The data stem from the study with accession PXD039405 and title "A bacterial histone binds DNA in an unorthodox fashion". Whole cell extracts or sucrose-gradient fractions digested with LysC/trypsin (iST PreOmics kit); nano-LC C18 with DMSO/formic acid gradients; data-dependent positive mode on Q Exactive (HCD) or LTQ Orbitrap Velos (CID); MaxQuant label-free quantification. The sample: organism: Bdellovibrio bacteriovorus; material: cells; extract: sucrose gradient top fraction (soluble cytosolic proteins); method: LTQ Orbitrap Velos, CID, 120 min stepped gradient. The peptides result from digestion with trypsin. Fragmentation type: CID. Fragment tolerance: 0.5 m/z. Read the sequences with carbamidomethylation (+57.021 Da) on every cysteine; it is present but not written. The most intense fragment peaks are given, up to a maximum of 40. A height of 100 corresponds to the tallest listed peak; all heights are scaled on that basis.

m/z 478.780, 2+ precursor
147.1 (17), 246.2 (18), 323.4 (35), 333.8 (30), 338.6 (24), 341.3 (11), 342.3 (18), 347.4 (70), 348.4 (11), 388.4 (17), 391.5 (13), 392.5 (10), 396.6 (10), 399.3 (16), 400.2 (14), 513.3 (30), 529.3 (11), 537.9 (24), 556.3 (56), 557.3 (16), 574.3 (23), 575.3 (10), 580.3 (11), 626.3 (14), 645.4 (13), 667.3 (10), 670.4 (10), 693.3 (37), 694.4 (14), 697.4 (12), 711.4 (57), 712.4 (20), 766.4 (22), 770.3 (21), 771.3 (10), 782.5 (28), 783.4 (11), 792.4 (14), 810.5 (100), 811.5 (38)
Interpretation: LERNPTVK
Est. probability: 0.98
Molecular formula: C41H73N13O13
Calculated monoisotopic mass: 955.5451 Da
Intensity explained: 49%
Bonds covered: 5 of 7
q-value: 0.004
Protein match: Tryptophan--tRNA ligase (B9G79_15805, A0A1Z3NBT5)
Measured neutral mass: 955.545 Da
Peaks accounted for:
810.5 b7
347.4 y3
711.4 b6
811.5 b7+i
693.3 b6-H2O
513.3 b4
782.5 a7
712.4 b6+i
246.2 y2
147.1 y1
399.3 b3
792.4 b7-H2O
697.4 y6-NH3